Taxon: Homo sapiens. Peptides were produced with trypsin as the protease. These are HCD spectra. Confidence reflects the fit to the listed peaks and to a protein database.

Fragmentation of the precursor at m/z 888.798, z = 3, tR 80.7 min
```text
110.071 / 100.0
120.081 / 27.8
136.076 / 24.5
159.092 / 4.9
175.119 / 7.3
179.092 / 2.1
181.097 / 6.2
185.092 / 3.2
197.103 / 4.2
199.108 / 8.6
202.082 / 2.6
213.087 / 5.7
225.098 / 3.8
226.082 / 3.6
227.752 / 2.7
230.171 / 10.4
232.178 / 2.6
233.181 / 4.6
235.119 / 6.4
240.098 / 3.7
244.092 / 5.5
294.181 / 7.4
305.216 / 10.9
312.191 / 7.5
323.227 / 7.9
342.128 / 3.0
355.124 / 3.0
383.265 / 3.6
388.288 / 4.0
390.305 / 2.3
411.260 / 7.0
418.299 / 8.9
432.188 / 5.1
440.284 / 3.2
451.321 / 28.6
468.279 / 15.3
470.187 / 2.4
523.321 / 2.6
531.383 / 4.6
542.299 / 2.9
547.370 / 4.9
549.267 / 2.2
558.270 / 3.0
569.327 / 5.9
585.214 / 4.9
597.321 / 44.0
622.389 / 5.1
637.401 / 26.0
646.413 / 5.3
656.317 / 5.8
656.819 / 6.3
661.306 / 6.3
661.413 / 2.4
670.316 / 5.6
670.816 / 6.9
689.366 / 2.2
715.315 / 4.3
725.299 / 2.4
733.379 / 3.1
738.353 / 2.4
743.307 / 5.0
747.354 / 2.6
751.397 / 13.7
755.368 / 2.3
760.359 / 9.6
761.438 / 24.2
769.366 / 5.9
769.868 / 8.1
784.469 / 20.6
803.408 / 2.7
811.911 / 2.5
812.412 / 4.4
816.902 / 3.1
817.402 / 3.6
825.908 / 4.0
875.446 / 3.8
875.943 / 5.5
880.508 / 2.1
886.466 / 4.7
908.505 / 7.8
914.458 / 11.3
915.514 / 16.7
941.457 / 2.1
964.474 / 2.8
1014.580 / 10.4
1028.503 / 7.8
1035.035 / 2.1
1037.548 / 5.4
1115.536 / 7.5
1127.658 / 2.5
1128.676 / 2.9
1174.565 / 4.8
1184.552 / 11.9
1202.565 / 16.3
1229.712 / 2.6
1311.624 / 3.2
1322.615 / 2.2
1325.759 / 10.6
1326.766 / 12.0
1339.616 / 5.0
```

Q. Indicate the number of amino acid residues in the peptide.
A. A total of 17 residues.

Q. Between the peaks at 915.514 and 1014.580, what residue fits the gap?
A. They sit 99.066 apart, and that matches valine (V) (residue mass 99.068).

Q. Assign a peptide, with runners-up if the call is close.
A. (+304.21)-YEPGYNSSHPTIVMFWK(+304.21)
Est. probability: 99%

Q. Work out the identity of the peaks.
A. 110.07 -> imm. H, 597.32 -> b2, 451.32 -> y1, 120.08 -> imm. F, 637.40 -> y2, 136.08 -> imm. Y, 784.47 -> y3, 915.51 -> y4, 1202.57 -> b8, 468.28 -> b1, 751.40 -> b4, 1326.77 -> y8 13C, 1184.55 -> b8-H2O, 914.46 -> b5, 305.22 -> intact tag, 1325.76 -> y8, 1014.58 -> y5, 760.36 -> b11-H2O²⁺, 199.11 -> int PT, 769.87 -> b11²⁺ 13C, 1028.50 -> b6, 1115.54 -> b7, 312.19 -> int PTI, 294.18 -> int PTI-H2O, 411.26 -> int PTIV, 670.82 -> b9²⁺ 13C, 235.12 -> int HP, 661.31 -> b9-H2O²⁺, 181.10 -> int PT-H2O, 769.37 -> b11²⁺, 569.33 -> a2, 670.32 -> b9²⁺, 875.94 -> b13²⁺ 13C, 432.19 -> int PGYN, 1339.62 -> b9, 159.09 -> imm. W, 1174.57 -> a8, 886.47 -> a5, 197.10 -> int SH-CO, 825.91 -> b12²⁺, 225.10 -> int SH, 875.45 -> b13²⁺, 817.40 -> b12-NH3²⁺, 1311.62 -> a9, 440.28 -> a1, 733.38 -> b4-H2O, 816.90 -> b12-H2O²⁺, 542.30 -> int PTIVM, 202.08 -> int NS, 1127.66 -> y6, 689.37 -> int PTIVMF